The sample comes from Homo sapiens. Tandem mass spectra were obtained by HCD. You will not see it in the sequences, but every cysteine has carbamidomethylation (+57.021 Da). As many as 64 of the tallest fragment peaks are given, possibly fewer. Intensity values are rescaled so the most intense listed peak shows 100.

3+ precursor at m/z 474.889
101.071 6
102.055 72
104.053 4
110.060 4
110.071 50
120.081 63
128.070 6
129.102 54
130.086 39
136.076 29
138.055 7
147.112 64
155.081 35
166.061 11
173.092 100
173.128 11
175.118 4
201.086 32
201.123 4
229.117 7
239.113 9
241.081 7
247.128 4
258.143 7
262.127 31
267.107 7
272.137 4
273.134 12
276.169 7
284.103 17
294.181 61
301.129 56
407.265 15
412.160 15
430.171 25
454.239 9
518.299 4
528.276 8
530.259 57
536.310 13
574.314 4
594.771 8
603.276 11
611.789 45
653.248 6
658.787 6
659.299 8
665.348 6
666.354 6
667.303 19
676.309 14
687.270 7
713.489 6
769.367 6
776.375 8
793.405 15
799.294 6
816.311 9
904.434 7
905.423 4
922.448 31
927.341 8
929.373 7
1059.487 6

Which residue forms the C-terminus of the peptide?
K = lysine.

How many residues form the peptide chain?
Residues: 11.

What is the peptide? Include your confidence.
AEYHEQEEIFK
Confidence: 99%

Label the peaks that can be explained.
101.071 = imm. Q, 102.055 = imm. E, 110.071 = imm. H, 120.081 = imm. F, 129.102 = y_1-H2O+, 130.086 = y_1-NH3+, 136.076 = imm. Y, 147.112 = y_1+, 173.092 = a_2+, 201.086 = b_2+, 239.113 = internal HE-CO, 267.107 = internal HE, 273.134 = internal YH-CO, 276.169 = y_2-H2O+, 294.181 = y_2+, 301.129 = internal YH, 407.265 = y_3+, 412.160 = internal EYH-H2O, 430.171 = internal EYH, 518.299 = y_4-H2O+, 530.259 = y_8++, 536.310 = y_4+, 603.276 = y_9-NH3++, 611.789 = y_9++, 665.348 = y_5+, 667.303 = y_10-H2O++, 676.309 = y_10++, 776.375 = y_6-NH3+, 793.405 = y_6+, 904.434 = y_7-H2O+, 905.423 = y_7-NH3+, 922.448 = y_7+